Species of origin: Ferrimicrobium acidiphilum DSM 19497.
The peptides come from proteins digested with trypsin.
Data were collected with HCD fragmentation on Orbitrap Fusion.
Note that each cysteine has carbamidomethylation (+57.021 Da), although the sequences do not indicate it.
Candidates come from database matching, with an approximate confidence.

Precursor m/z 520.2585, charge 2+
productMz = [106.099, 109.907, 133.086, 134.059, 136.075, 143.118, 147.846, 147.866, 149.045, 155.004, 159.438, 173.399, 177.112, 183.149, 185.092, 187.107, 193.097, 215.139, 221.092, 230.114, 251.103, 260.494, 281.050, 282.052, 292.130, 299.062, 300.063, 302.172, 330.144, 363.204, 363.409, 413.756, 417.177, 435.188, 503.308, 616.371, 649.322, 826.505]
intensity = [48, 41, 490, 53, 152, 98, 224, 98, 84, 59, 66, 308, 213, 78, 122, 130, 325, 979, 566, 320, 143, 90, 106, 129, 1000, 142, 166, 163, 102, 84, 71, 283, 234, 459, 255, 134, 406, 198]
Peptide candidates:
- GYAVPSYSPV	almost certain, 99%
Modifications: none
Chemical formula: C49H70N10O15
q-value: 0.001
Measured neutral mass: 1038.502 Da
Specificity: one end was not made by the enzyme
Matched peaks: 136.075 (immonium Y) | 185.092 (internal PS) | 193.097 (a2) | 215.139 (y2) | 221.092 (b2) | 251.103 (internal SY) | 292.130 (b3) | 302.172 (y3) | 435.188 (internal PSYS) | 649.322 (y6)